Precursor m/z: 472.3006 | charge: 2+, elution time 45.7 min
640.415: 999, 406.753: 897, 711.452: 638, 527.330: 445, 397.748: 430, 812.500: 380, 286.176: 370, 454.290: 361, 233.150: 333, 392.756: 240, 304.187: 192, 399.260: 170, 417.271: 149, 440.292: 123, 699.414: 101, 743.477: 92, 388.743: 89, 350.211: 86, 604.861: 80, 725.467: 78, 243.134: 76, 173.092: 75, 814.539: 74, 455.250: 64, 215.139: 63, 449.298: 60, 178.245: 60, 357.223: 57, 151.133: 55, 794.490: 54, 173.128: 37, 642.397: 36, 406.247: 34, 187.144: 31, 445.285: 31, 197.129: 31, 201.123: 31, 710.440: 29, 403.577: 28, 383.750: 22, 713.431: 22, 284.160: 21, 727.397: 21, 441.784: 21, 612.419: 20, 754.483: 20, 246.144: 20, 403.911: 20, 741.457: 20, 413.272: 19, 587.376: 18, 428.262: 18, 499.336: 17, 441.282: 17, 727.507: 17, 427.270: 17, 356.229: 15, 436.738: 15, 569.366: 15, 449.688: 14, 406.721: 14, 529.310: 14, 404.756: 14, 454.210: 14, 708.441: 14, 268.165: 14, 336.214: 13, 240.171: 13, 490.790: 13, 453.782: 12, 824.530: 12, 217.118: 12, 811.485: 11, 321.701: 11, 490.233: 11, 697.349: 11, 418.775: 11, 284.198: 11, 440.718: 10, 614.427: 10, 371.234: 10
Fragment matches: 233.150 is y(2) | 304.187 is y(3) | 417.271 is y(4) | 587.376 is y(6) | 743.477 is y(7) | 201.123 is b(2) | 357.223 is b(3) | 428.262 is b(4) | 527.330 is b(5) | 640.415 is b(6) | 711.452 is b(7) | 356.229 is b(7)(2+) | 812.500 is b(8) | 406.753 is b(8)(2+) | 215.139 is y(2)-H2O | 286.176 is y(3)-H2O | 399.260 is y(4)-H2O | 569.366 is y(6)-H2O | 725.467 is y(7)-H2O | 824.530 is y(8)-H2O | 794.490 is b(8)-H2O | 397.748 is b(8)-H2O(2+) | 173.128 is a(2) | 499.336 is a(5) | 612.419 is a(6) | 173.092 is internal-AT | 284.198 is internal-AVI
Best candidate: TVRAVIATL [0.99]
Elemental formula: C42H78N12O12; Calculated monoisotopic mass: 942.5862 Da; Error: +0.5 ppm; Bond coverage: 7 of 8; From protein: Integrator complex subunit 1 (INTS1, Q8N201); Protein positions: 1520-1528; Protein's organism: Homo sapiens; Precursor neutral mass: 942.587 Da; Order not shown by the fragments: T1-V2

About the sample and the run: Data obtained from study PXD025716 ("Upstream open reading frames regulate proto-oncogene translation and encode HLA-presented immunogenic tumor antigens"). Species sampled: Homo sapiens. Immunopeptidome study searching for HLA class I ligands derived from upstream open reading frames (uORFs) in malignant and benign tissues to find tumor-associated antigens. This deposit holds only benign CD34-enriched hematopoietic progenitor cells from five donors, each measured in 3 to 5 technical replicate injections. HLA class I immunoaffinity purification with pan-HLA antibody W6/32 from CD34-enriched progenitor cells; peptides separated on 25 cm PepMap nano-LC column, 90 min gradient, Orbitrap Fusion Lumos, data-dependent top-speed CID, m/z 400–650. Recorded for this sample: material: CD34-enriched hematopoietic progenitor cells from mobilized blood; clinical group: benign (no hematological malignancy); extract: HLA class I peptides (W6/32 immunoaffinity); method: nano-LC-MS/MS, Orbitrap Fusion Lumos, CID, positive. No protease digestion was performed before the peptides were measured. Peptides were fragmented with CID.